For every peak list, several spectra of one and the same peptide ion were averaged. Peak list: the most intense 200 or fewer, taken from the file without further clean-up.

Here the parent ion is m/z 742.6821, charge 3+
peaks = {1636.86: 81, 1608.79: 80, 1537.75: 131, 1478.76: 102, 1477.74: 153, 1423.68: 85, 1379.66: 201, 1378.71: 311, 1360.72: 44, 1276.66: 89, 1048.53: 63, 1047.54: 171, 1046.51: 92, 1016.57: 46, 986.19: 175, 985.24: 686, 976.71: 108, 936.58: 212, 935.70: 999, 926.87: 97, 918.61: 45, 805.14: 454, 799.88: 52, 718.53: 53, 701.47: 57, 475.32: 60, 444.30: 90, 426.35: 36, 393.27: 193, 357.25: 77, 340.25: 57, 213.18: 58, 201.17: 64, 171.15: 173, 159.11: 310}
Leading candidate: GTVVNFMVAEMGRDEQEWK
ID confidence: very high
Other possibilities: -
Mods: none
Explained intensity: 66%
Backbone bonds with an ion: 7 of 18
Residues whose order the peaks leave open: G1-V3, N5-F6, A9-M11, G12-E15, Q16-K19
Peak annotations: 340.25 -> b4-NH3, 357.25 -> b4, 444.30 -> y3-H2O, 701.47 -> y5-H2O, 805.14 -> y13++, 926.87 -> y15-NH3++ or y15-H2O++, 935.70 -> y15++, 976.71 -> y16-NH3++, 985.24 -> y16++, 1047.54 -> y8, 1360.72 -> y11-H2O, 1378.71 -> y11, 1379.66 -> y11 iso1, 1477.74 -> y12, 1478.76 -> y12 iso1, 1608.79 -> y13, 1636.86 -> b15

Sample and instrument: Sample from Zea mays. Fragmentation = HCD. MS2 resolution: low (0.5 m/z tolerance).